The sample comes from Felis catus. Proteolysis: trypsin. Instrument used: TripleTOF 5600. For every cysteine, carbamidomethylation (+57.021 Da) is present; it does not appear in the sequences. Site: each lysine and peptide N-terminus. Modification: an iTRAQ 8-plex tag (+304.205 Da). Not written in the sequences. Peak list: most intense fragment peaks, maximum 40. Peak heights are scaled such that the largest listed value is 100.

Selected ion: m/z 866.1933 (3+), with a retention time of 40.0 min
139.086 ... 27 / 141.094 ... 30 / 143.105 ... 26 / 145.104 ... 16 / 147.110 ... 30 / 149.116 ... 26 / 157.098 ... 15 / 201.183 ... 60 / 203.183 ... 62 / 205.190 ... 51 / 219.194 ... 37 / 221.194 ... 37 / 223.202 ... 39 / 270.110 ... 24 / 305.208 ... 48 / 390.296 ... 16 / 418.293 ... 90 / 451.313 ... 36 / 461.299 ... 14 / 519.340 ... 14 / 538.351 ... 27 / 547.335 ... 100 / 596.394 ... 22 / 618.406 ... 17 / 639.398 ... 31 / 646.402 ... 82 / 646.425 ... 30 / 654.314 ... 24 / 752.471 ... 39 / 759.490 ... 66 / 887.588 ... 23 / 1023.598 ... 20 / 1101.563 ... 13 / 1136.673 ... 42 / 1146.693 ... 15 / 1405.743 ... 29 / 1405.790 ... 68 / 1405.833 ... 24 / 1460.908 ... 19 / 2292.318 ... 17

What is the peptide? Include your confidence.
IEVIKPGDLGVDLTSK (confidence 99%)

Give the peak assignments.
451.313,y1
538.351,y2
639.398,y3
752.471,y4
1023.598,y7
1136.673,y8
1405.790,y11
418.293,b1
547.335,b2
646.402,b3
759.490,b4
596.394,b5++
1460.908,b8
390.296,a1
519.340,a2
618.406,a3
305.208,whole tag